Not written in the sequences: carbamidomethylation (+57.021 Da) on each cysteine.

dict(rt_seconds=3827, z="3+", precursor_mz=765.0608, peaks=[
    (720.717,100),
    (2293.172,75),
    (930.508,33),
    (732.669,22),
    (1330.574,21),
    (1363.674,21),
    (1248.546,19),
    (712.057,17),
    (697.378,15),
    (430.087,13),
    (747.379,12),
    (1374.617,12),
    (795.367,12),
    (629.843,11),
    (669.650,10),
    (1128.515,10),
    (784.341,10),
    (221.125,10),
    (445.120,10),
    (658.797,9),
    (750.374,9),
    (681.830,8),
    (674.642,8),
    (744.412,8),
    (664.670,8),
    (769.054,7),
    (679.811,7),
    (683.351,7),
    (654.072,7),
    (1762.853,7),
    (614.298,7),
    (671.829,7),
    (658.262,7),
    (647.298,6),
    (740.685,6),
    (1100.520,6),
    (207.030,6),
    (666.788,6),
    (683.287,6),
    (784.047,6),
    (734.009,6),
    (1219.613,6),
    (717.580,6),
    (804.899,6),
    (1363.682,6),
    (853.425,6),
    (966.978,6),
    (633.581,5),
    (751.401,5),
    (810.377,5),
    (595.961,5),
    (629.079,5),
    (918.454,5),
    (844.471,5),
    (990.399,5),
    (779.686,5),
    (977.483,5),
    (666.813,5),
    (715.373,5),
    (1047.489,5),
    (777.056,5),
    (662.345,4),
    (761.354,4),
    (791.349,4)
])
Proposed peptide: RPDLVYVSPDGYLETNLVDK
How sure: 0.90
Also possible: -
Mods: none; Formula: C103H161N25O34; Mass error: -1.4 ppm; Explained intensity: 22%; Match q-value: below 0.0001
Peak annotations:
- b(12) 2+, 681.830
- b(6), 744.412
- b(15) 2+, 853.425
- b(8), 930.508
- b(17) 2+, 966.978
- y(12), 1363.674
- precursor, 2293.172

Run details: The sample was taken from Cuniculiplasma divulgatum. Proteins were proteolysed with trypsin.